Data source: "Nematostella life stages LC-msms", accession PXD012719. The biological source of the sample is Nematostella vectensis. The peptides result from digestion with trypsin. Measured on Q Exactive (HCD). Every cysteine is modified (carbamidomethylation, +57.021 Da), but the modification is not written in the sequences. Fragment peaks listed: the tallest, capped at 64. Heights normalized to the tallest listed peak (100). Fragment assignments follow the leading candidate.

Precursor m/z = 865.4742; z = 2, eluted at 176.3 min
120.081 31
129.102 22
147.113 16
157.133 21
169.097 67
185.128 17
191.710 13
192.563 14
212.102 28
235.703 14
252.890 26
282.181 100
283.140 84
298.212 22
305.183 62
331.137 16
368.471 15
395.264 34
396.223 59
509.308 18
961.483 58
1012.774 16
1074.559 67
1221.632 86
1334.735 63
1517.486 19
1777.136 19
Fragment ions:
147.113  y1 +K
305.183  y3 +GT
961.483  y9
1074.559  y10 +I
1221.632  y11 +F
1334.735  y12 +I
212.102  b2 +[Carbamyl]-AP
283.140  b3 +A
396.223  b4 +I
509.308  b5 +I
129.102  y1-H2O
157.133  AI-CO internal
169.097  PA internal
185.128  AI internal
282.181  PAI internal
298.212  AII internal
395.264  PAII internal
120.081  F immonium
Candidates:
1. [Carbamyl]-APAIIFIDELDAIGTK: medium
Precursor neutral mass: 1728.934 Da